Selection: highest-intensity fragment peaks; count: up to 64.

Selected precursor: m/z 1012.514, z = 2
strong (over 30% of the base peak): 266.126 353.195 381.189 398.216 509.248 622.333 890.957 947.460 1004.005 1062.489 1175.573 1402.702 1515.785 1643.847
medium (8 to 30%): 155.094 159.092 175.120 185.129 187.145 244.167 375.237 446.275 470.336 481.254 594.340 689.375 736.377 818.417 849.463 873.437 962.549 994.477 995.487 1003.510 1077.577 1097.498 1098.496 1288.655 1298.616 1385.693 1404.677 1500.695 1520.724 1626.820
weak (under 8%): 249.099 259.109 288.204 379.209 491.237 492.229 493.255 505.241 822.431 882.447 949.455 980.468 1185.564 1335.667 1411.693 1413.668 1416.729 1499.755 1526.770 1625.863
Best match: SGVHQINILDEEGWASLR
ID confidence: almost certain, 99%
PTMs: none
Calculated monoisotopic mass: 2023.0123 Da
Matched intensity: 78%
Protein's organism: Bombyx mori
Order not fixed by the main ion series: S1-V3, G13-W14
Fragment matches:
imm(W): 159.09
y1: 175.12
internal HQ: 266.13
y2: 288.20
a4: 353.20
y3: 375.24
internal HQI: 379.21
b4: 381.19
y4: 446.28
a5: 481.25
b5-H2O: 491.24
internal HQIN: 493.26
b5: 509.25
a6: 594.34
b6: 622.33
y6: 689.38
b7: 736.38
y7: 818.42
y14++: 822.43
b8: 849.46
y15-NH3++: 882.45
y15++: 890.96
y8: 947.46
b9: 962.55
p-H2O++: 1003.51
p-NH3++: 1004.01
y9: 1062.49
b10: 1077.58
y10: 1175.57
y11: 1288.66
b12: 1335.67
y12: 1402.70
y13: 1515.79
y14-NH3: 1626.82
y14: 1643.85

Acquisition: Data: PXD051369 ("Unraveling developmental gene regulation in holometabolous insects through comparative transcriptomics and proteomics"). The biological source of the sample is Bombyx mori. Conditions of this sample: material: whole animal; time: pupa, day 3 post-pupation; stage: pupa. Protease used: trypsin. For these measurements the instrument was Orbitrap Exploris 480 and fragmentation was done by HCD.